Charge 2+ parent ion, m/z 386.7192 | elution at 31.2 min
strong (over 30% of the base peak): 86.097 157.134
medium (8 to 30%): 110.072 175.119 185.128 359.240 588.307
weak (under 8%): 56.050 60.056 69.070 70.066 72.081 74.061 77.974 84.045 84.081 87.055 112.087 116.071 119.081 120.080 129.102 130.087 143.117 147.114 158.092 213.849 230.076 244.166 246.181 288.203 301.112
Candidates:
1) ALNDALR 90%
PTMs: none
Calculated mass: 771.4239 Da
Observed mass: 771.424 Da
Fragment matches: [(86.097, "immonium L/I"), (87.055, "immonium N"), (112.087, "immonium R-17"), (157.134, "a2"), (158.092, "y1-17"), (175.119, "y1"), (185.128, "b2"), (230.076, "internal ND"), (288.203, "y2"), (301.112, "internal NDA"), (359.240, "y3"), (588.307, "y5")]

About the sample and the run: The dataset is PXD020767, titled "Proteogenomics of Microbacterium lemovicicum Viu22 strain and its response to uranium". The sample was sourced from Microbacterium sp. LEw-1055. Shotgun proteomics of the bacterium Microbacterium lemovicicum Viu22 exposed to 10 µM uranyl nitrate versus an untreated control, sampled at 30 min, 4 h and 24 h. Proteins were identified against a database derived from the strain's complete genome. Experimental condition: strain: Viu22. The proteins were cleaved with trypsin. The instrument in this experiment was Q Exactive HF.